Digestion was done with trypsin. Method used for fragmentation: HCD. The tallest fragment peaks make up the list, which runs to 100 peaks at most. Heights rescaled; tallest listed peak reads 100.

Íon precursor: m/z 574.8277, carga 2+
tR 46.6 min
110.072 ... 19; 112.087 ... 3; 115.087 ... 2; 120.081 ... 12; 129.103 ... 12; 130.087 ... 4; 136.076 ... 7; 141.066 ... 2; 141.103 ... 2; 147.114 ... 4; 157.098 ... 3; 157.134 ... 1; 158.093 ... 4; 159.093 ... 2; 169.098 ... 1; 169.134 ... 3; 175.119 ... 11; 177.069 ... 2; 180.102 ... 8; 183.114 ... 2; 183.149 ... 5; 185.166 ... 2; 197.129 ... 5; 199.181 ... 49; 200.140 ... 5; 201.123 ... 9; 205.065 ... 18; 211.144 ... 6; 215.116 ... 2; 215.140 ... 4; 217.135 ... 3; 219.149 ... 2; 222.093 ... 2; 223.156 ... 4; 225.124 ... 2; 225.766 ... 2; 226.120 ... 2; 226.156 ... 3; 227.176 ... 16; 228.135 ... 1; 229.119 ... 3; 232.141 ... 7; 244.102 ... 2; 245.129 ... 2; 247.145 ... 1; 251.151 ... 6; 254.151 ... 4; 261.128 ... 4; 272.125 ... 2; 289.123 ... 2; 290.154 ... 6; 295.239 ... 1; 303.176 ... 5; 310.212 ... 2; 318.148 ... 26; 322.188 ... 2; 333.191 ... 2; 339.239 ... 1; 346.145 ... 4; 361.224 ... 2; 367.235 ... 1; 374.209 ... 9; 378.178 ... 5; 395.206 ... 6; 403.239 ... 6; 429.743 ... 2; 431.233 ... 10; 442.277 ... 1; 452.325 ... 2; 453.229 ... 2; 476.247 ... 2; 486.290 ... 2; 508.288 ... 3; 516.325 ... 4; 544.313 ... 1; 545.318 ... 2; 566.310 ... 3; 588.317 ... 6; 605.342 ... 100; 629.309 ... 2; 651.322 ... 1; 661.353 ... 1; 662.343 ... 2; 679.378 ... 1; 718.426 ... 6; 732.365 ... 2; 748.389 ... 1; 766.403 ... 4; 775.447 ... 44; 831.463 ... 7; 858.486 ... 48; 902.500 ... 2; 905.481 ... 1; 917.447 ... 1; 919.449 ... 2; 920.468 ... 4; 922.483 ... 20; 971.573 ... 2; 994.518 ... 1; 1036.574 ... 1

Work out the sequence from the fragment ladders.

Precursor: m/z 574.8277; charge: 2+; neutral mass: 1147.641 Da.

For the y series, read from the C-terminus and start from water plus a proton (19.018):
y1 175.119: +156.101 = R
y2 232.141: +57.022 = G
y3 395.206: +163.065 = Y
y4 508.288: +113.082 = L/I
y5 605.342: +97.054 = P
y6 718.426: +113.084 = L/I
y7 775.447: +57.021 = G
y8 922.483: +147.036 = M(+15.99)
Last y ion to whole peptide (MH+): 226.17 = maybe L/I + L/I

The b ladder begins at 1.007 (a proton) and is read from the N-terminus:
b2 227.176: +226.169 = maybe L/I + L/I
b3 374.209: +147.033 = M(+15.99)
b4 431.233: +57.024 = G
b5 544.313: +113.080 = L/I

Sequence with mass gaps: {226.169}M[+15.9949]GLPLYGR. L = Leu or Ile.

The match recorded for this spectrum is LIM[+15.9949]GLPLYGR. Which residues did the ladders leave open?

226.169 = LI (calculated 226.168)
Calculated mass 1147.642 Da; observed 1147.641 Da.

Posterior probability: 99%
Peak labels:
- 605.342: y5
- 199.181: a2
- 858.486: y8-CH4SO
- 775.447: y7
- 318.148: internal IM[+15.9949]G
- 922.483: y8
- 205.065: internal M[+15.9949]G
- 227.176: b2
- 175.119: y1
- 431.233: b4
- 374.209: b3
- 232.141: y2
- 136.076: immonium Y
- 718.426: y6
- 395.206: y3
- 403.239: a4
- 211.144: internal LP
- 588.317: y5-NH3
- 183.149: internal LP-CO
- 303.176: y5²⁺
- 378.178: y3-NH3
- 516.325: a5
- 261.128: internal IM[+15.9949]
- 158.093: y1-NH3
- 508.288: y4
- 112.087: immonium R-NH3
- 971.573: y9-CH4SO
- 310.212: b3-CH4SO
- 215.116: y2-NH3
- 177.069: internal M[+15.9949]G-CO
- 453.229: y8-NH3²⁺
- 367.235: b4-CH4SO
- 544.313: b5